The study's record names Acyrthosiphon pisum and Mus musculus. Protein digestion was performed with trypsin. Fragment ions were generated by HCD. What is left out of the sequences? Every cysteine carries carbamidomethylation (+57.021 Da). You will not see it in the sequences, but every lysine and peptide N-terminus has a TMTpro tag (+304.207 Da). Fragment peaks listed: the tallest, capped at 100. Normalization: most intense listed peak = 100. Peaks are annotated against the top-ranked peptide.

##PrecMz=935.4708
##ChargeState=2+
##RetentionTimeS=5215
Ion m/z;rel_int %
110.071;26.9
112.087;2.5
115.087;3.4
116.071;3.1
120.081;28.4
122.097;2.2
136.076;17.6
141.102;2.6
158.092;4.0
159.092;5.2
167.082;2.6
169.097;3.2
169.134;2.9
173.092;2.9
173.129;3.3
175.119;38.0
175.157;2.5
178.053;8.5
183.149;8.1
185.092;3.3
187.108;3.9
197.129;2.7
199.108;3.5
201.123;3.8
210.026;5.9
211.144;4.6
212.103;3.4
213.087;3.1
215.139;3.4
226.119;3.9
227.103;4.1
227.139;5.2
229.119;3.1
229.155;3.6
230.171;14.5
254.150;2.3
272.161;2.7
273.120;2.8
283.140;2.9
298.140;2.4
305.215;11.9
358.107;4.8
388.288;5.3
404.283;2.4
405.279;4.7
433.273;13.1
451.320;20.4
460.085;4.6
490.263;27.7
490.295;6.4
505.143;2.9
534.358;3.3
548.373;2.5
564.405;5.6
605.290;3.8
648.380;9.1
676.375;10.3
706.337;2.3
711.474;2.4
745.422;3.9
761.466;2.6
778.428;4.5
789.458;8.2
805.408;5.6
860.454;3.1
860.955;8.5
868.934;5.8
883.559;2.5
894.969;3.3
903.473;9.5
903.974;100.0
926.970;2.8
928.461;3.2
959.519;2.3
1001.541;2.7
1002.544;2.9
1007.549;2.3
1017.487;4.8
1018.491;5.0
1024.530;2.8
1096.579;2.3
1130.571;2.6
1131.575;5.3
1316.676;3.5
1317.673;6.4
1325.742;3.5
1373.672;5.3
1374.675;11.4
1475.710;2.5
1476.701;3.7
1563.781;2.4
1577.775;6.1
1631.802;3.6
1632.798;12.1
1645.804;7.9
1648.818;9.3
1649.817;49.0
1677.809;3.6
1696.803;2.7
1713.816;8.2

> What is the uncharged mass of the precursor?
Neutral mass = 2 × (m/z − 1.00728) = 1868.927 Da.

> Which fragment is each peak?
175.12,y1
490.26,y4
605.29,y5
706.34,y6
805.41,y7
433.27,b1
490.30,b2
676.38,b3
789.46,b4
158.09,y1-NH3
273.12,y2-NH3
1017.49,y9-CH4SO
1130.57,y10-CH4SO
1373.67,y12-CH4SO
1001.54,b6-CH4SO
1316.68,b9-CH4SO
1563.78,b11-NH3
1677.81,b12-H2O
405.28,a1
648.38,a3
761.47,a4
903.47,parent-CH4SO++
112.09,imm. R-NH3
159.09,imm. W
305.22,whole tag
1002.54,b6-CH4SO isotope
1018.49,y9-CH4SO isotope

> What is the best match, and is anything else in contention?
QGWLM(+15.99)EVTDSLDR (0.99)

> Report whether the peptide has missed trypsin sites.
Count: 0.